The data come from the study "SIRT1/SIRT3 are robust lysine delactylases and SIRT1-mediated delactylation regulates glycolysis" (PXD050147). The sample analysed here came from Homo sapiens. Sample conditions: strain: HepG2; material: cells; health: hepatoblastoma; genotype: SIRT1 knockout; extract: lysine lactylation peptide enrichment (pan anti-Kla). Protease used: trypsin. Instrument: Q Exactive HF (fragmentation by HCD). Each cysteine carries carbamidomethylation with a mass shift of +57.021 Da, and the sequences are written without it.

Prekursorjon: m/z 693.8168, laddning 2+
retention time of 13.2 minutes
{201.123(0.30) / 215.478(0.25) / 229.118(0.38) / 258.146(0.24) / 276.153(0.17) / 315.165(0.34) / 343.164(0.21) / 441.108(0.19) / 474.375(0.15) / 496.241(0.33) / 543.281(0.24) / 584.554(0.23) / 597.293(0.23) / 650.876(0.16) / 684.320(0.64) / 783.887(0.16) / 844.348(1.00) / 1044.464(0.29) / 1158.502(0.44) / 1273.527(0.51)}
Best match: IDNK[Lactyl]CSTGYEK (confidence 0.75) / something else (confidence 0.25)
Precursor neutral mass: 1385.619 Da
Peaks accounted for:
mz,ion
844.348,y7
684.320,y6
1273.527,y10
1158.502,y9
229.118,b2
315.165,a3
496.241,y4
201.123,a2
1044.464,y8
258.146,y2-H2O
543.281,b4
597.293,y5
343.164,b3
276.153,y2